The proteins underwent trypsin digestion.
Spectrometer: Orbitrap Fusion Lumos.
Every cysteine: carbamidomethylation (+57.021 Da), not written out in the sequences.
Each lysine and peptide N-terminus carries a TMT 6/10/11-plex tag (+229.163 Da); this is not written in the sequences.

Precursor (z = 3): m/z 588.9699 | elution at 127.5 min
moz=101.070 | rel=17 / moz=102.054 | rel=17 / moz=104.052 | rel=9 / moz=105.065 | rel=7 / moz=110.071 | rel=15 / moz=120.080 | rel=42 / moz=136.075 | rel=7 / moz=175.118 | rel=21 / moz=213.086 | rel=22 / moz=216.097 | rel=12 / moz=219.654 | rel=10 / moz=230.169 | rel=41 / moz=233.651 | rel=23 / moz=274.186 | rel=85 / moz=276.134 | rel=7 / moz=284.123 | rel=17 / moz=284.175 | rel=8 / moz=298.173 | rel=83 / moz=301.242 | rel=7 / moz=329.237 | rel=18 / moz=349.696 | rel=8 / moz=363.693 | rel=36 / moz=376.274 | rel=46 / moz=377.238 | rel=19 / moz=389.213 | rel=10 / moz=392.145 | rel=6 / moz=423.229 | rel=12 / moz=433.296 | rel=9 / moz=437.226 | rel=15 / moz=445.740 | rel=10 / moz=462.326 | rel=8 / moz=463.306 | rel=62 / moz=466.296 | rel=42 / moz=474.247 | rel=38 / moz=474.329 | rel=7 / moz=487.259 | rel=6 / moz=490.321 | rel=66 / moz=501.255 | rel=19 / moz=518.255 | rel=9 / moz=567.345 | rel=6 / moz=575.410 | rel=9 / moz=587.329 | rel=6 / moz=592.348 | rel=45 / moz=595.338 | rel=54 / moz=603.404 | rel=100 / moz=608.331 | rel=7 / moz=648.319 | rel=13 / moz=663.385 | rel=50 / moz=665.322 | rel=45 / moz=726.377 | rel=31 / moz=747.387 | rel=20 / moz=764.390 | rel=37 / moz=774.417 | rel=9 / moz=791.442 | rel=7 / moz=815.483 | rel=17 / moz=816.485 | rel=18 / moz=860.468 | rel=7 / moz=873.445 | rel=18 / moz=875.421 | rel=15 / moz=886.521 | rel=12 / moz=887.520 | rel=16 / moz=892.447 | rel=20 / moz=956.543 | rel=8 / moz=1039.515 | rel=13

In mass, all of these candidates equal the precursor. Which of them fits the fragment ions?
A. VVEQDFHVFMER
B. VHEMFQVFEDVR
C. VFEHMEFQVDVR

The answer is B. A count of matched b and y ions gives 2 for A, 18 for B and 7 for C.

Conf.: 99%
Interpreted peaks: y1 +R = 175.118 | y2 +V = 274.186 | y3 +D = 389.213 | y4 +E = 518.255 | y5 +F = 665.322 | y6 +V = 764.390 | y7 +Q = 892.447 | y8 +F = 1039.515 | b1 +V = 329.237 | b2 +H = 466.296 | b2^2 = 233.651 | b3 +E = 595.338 | b3^2 = 298.173 | b4 +M = 726.377 | b4^2 = 363.693 | b5 +F = 873.445 | b5^2 = 437.226 | b6^2 +Q = 501.255 | y7-17 = 875.421 | a1 = 301.242 | a3 = 567.345 | int. FQ = 276.134 | int. FED = 392.145 | imm(Q) = 101.070 | imm(E) = 102.054 | imm(M) = 104.052 | imm(H) = 110.071 | imm(F) = 120.080 | tag ion = 230.169